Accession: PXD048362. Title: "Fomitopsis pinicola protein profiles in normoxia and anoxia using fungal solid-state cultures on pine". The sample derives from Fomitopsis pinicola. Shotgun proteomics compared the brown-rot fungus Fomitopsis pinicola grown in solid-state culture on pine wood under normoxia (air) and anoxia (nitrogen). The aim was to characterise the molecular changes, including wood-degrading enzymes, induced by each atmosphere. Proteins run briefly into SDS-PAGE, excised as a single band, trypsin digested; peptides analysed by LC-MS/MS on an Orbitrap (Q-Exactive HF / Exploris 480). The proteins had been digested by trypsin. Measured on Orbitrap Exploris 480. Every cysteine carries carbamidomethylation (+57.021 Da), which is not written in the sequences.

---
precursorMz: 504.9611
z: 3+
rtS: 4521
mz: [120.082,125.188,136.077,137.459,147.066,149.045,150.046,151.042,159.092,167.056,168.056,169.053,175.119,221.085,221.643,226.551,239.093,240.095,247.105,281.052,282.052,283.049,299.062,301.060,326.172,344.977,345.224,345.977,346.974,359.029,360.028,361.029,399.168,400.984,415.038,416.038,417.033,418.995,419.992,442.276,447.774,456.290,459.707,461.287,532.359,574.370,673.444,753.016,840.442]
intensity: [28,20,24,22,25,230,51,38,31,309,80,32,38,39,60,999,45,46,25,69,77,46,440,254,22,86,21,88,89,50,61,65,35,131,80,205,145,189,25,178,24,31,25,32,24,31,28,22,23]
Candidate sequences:
1) VPLHLLPWDPAVR [40%]
Observed mass: 1511.861 Da
Fragment annotation: 175.12 y(1), 345.22 y(3), 442.28 y(4), 221.64 y(4)^2, 840.44 y(7), 673.44 b(6), 159.09 imm. W